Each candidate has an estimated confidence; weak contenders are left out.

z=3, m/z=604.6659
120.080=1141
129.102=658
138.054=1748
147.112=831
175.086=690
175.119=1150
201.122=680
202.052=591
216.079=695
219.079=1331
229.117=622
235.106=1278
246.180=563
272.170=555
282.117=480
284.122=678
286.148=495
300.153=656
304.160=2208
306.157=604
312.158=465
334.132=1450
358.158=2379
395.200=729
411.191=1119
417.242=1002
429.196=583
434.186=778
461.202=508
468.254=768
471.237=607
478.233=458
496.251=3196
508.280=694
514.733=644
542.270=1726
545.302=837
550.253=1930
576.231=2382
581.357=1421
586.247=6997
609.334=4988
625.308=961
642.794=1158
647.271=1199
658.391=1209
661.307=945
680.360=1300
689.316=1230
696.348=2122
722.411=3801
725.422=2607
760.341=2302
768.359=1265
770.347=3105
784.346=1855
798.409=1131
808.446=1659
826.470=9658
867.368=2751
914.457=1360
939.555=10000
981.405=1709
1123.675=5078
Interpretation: AM[Oxidation]LEDIAILTGSHLIAK - very high
Modifications: oxidation on M2
Theoretical neutral mass: 1810.9863 Da
Share of listed intensity explained: 40%
Source protein: Uncharacterized protein (PPAR00522_LOCUS17407, A0A7S0VAL2)
Residues: 311-327
Precursor neutral mass: 1810.976 Da
Residues whose order the peaks leave open: A1-M2, L3-E4, G11-A16
Fragment annotation:
147.112,y1
725.422,y7
826.470,y8
939.555,y9
1123.675,y11
219.079,b2
461.202,b4
576.231,b5
689.316,b6
760.341,b7
129.102,y1-H2O
201.122,y2-NH3
696.348,b7-CH4SO
282.117,int. GSH
300.153,int. DIA
358.158,int. LED
395.200,int. GSHL
429.196,int. EDIA

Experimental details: This sample is of Polytomella sp. SAG 198.80 origin. Conditions of this sample: strain: SAG 198.80; material: cells; medium: HAP medium with acetate (1 gC/L); time: exponential growth phase. Proteolysis was carried out with trypsin. MS/MS acquired on Q Exactive HF.